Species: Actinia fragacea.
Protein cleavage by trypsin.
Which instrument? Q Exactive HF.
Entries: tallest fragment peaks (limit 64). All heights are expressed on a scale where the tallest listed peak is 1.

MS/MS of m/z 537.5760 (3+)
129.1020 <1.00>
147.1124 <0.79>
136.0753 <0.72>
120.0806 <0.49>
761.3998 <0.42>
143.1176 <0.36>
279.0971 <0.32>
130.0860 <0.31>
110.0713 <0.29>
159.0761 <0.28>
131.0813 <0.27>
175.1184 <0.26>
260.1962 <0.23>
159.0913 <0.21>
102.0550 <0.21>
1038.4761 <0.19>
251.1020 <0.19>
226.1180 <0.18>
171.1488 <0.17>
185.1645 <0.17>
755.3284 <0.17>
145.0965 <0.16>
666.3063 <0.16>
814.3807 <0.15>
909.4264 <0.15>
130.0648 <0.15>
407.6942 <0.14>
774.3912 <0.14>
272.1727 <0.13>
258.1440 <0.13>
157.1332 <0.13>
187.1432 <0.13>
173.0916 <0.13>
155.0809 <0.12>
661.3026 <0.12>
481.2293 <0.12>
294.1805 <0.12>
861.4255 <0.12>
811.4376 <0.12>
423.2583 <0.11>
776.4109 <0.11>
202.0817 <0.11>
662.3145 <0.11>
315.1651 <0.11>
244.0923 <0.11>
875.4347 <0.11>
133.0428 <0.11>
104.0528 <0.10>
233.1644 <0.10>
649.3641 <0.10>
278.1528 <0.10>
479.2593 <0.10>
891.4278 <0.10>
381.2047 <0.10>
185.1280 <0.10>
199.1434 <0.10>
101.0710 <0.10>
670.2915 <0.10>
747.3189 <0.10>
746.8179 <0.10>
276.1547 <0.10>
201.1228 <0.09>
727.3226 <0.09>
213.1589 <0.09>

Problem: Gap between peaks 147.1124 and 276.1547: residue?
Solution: Gap of 129.0423 observed, consistent with residue mass 129.0426 for glutamate (E).

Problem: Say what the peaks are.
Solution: 147.1124 [y1 +K], 276.1547 [y2 +E], 666.3063 [y5 +ENF], 909.4264 [y7 +DK], 1038.4761 [y8 +E], 755.3284 [y12(2+)], 159.0761 [b2 +TG], 129.1020 [y1-18], 130.0860 [y1-17], 258.1440 [y2-18], 891.4278 [y7-18], 746.8179 [y12-17(2+)], 131.0813 [a2], 102.0550 [immonium E], 120.0806 [immonium F], 159.0913 [immonium W], 747.3189 [y12-17(2+) M+1]

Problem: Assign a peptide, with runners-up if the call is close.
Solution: TGNNWEDKENFEK (confidence 99%)

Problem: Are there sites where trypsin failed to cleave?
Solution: The number of missed sites is 1: after K8.